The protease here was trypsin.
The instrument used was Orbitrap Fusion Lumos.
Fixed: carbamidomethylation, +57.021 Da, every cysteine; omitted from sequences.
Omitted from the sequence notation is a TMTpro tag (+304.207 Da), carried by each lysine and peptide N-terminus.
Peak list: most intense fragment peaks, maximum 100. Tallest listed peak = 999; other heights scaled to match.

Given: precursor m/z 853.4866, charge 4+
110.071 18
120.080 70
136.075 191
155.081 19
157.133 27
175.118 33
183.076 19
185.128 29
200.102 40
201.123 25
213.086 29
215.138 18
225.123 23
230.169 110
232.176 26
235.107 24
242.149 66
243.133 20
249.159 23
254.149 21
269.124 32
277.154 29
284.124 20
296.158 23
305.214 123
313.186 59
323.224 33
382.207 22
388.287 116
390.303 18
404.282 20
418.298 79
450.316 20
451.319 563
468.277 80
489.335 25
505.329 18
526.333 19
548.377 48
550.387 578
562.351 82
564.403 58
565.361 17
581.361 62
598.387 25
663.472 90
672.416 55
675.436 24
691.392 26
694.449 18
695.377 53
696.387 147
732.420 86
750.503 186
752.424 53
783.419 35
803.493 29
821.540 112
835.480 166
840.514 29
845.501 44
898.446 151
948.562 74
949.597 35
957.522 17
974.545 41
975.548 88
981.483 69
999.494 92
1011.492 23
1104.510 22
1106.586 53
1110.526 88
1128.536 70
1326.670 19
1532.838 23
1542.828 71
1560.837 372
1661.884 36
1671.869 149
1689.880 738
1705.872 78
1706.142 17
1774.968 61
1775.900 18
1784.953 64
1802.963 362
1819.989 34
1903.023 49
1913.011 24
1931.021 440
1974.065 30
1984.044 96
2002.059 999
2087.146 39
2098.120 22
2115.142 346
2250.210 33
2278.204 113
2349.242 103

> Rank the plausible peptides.
* YLDSDTEKELQALYALQASIVK - 0.99

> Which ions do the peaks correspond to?
ion	m/z
y1	451.319
y2	550.387
y3	663.472
y4	750.503
y5	821.540
y6	949.597
b1	468.277
b2	581.361
b3	696.387
b4	783.419
b5	898.446
b6	999.494
b7	1128.536
b8	1560.837
b9	1689.880
b10	1802.963
b11	1931.021
b12	2002.059
b13	2115.142
b14	2278.204
b15	2349.242
b6-H2O	981.483
b7-H2O	1110.526
b8-H2O	1542.828
b9-H2O	1671.869
b10-H2O	1784.953
b11-H2O	1913.011
b12-H2O	1984.044
b13-NH3	2098.120
a8	1532.838
a9	1661.884
a10	1774.968
a11	1903.023
a12	1974.065
a13	2087.146
a14	2250.210
int AL-CO	157.133
int AL	185.128
int QA	200.102
int SI	201.123
int EL-CO	215.138
int EL-H2O	225.123
int YA	235.107
int LQ	242.149
int EL	243.133
int LY-CO	249.159
int LY	277.154
int LQA	313.186
int EK	562.351
int KEL	675.436
int EKE	691.392
int KELQ	803.493
Imm-Y	136.075
intact tag	305.214
Probably mixed in: IAQDLEMYGINYFEIK (3+), giving b2 489.335, y2 564.403, b4 732.420, y4 840.514, b5 845.501, b6 974.545